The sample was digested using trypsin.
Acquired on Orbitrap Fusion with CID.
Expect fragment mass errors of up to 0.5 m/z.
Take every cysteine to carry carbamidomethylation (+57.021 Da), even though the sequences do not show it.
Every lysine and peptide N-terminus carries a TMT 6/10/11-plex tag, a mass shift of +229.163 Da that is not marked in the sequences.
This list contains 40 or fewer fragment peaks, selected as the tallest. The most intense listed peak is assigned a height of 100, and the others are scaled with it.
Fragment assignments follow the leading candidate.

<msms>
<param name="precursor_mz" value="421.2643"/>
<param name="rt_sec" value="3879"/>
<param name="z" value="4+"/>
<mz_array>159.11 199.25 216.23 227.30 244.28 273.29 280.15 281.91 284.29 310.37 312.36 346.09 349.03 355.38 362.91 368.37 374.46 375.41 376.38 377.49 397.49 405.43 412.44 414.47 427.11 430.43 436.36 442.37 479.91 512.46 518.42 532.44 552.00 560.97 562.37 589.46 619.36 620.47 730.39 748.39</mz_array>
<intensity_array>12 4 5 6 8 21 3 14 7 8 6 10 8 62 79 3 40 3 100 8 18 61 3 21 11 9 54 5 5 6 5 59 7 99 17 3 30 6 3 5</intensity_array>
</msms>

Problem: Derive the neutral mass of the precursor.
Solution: By the relation M = (m/z − 1.00728) × 4, M is 1681.028 Da.

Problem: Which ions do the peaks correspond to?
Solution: y1 +K at 376.38; y2 +W at 562.37; y2++ at 281.91; y3 +G at 619.36; y3++ at 310.37; y4 +E at 748.39; y6++ +LP at 479.91; b2++ +KH at 362.91; b5++ +LPE at 532.44; b5+++ at 355.38; b6++ +G at 560.97; b7+++ +W at 436.36; y4-H2O at 730.39; y5-H2O++ at 414.47; b6+++ or y4++ at 374.46; W immonium at 159.11; y1 M+1 at 377.49; y3 M+1 at 620.47

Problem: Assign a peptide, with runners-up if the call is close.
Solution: KHLPEGWK
Confidence: 99%

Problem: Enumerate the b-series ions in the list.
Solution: b2, b5, b6 and b7.

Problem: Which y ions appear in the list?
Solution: y1, y2, y3, y4 and y6.

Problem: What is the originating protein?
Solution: Large subunit ribosomal protein L38e (PAPYR_7711, A0ABQ8UC90), residues 58 to 65.

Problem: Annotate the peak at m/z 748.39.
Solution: The ion at m/z 748.39 is y4, corresponding to the last 4 residues (EGWK), charge 1+.